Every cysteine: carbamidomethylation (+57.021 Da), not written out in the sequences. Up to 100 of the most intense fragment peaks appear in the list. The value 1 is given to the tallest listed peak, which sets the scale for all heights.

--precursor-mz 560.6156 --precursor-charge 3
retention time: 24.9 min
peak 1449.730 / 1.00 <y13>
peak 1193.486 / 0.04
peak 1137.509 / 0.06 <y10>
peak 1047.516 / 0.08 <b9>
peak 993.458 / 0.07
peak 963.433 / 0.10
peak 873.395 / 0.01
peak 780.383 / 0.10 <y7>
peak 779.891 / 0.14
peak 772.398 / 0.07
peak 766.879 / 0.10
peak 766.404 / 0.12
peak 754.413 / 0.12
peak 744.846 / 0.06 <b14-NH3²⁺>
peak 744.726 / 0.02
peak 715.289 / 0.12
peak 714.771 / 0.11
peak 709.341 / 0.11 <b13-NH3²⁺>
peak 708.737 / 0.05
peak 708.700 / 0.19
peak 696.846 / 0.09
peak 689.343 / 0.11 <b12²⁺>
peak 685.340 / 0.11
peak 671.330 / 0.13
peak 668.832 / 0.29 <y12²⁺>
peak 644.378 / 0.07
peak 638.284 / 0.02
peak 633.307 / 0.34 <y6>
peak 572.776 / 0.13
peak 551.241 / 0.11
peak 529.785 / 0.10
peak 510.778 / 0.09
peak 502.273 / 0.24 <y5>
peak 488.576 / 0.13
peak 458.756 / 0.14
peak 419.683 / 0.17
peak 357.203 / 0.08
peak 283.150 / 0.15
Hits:
#1 MVIAKENNFMQAGAR, 99%
Mods: none | Mass error: -2.0 ppm | Share of listed intensity explained: 46% | Precursor neutral mass: 1678.825 Da

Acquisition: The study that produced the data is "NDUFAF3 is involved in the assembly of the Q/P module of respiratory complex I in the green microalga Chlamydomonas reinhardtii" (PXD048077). Material from Chlamydomonas reinhardtii was analysed. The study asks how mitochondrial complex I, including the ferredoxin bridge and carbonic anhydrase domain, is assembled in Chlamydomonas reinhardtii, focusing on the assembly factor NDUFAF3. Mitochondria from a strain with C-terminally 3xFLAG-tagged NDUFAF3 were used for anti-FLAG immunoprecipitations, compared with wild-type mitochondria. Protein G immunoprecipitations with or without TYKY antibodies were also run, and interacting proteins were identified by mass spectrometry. Sample conditions: material: purified mitochondria; extract: immunoprecipitation eluate. The sample was digested using trypsin. Spectra were acquired on Q Exactive.